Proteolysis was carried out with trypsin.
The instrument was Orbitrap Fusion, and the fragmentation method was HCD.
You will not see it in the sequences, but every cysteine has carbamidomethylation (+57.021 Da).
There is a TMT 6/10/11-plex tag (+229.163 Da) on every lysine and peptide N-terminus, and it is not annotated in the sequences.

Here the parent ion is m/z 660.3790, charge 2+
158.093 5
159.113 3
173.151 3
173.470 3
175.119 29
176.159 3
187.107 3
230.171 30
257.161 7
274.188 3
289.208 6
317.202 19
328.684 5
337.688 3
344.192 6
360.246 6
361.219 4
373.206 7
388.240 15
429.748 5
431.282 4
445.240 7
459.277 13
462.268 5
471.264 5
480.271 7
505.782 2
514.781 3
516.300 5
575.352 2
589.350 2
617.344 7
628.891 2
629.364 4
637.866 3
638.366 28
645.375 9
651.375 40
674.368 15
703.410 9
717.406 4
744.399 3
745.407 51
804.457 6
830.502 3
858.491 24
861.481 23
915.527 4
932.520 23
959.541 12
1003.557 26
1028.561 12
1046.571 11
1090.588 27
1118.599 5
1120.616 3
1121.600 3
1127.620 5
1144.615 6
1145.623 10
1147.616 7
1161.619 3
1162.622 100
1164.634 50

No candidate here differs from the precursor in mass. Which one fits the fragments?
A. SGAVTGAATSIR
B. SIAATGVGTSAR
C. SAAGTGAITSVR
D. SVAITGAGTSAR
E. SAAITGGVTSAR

Best fit: C
Matched b and y ions: 5 for A, 4 for B, 20 for C, 4 for D and 8 for E.

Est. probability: 99%
Peak assignments: 175.119 [y1]; 274.188 [y2]; 361.219 [y3]; 462.268 [y4]; 575.352 [y5]; 703.410 [y7]; 804.457 [y8]; 861.481 [y9]; 932.520 [y10]; 1003.557 [y11]; 317.202 [b1]; 388.240 [b2]; 459.277 [b3]; 516.300 [b4]; 617.344 [b5]; 674.368 [b6]; 745.407 [b7]; 858.491 [b8]; 959.541 [b9]; 1046.571 [b10]; 158.093 [y1-NH3]; 257.161 [y2-NH3]; 344.192 [y3-NH3]; 445.240 [y4-NH3]; 629.364 [y6-NH3]; 1028.561 [b10-H2O]; 1127.620 [b11-H2O]; 289.208 [a1]; 360.246 [a2]; 431.282 [a3]; 589.350 [a5]; 717.406 [a7]; 651.375 [prec-H2O^2+]; 159.113 [int SV-CO]; 187.107 [int SV]; 373.206 [int AITS]; 230.171 [intact tag]